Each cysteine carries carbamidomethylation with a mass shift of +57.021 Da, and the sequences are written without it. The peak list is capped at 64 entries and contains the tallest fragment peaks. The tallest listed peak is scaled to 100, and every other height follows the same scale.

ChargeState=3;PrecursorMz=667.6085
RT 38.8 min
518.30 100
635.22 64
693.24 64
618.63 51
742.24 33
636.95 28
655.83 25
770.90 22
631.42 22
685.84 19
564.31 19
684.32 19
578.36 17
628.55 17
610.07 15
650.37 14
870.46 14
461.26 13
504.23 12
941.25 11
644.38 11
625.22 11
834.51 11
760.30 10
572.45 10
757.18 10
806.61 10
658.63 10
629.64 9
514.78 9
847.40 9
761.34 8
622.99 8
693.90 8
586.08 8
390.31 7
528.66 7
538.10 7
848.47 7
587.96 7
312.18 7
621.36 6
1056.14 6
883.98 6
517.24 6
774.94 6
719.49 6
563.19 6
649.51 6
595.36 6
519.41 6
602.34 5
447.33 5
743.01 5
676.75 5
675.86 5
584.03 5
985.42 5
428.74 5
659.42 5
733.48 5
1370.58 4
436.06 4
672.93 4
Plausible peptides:
1. GLS[Phospho]DHAS[Phospho]LDGQELGAQSR (confidence 0.99)
Formula: C74H123N25O36P2
Theoretical neutral mass: 1999.8038 Da
Bond coverage: 8 of 17
Observed mass: 1999.804 Da
Assignments: 390.31 = y3 | 461.26 = y4 | 518.30 = y5 | 519.41 = y5 isotope | 528.66 = b9++ | 563.19 = b6-H3PO4 | 572.45 = b11-H3PO4++ | 578.36 = y11-H2O++ or y16-H3PO4+++ | 621.36 = b11++ | 631.42 = y6 | 635.22 = parent-H3PO4+++ | 636.95 = b12-H3PO4++ | 676.75 = b12-H2O++ | 685.84 = b12++ | 693.24 = b13-H3PO4++ | 733.48 = b13-H2O++ | 742.24 = b13++ | 760.30 = y7 | 770.90 = b14++ | 774.94 = y14++ | 806.61 = b15++ | 870.46 = b16++ or y8-H2O | 941.25 = b8 | 1370.58 = b12

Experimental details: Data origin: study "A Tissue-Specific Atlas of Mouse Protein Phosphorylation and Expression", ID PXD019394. The sample was prepared from Mus musculus. Sample details: run type: fraction series; material: testis; extract: phosphopeptides, SCX-IMAC enrichment; fraction: 4. Proteins were proteolysed with trypsin. Spectra were recorded on LTQ Orbitrap using CID fragmentation. Fragment tolerance: 0.5 m/z.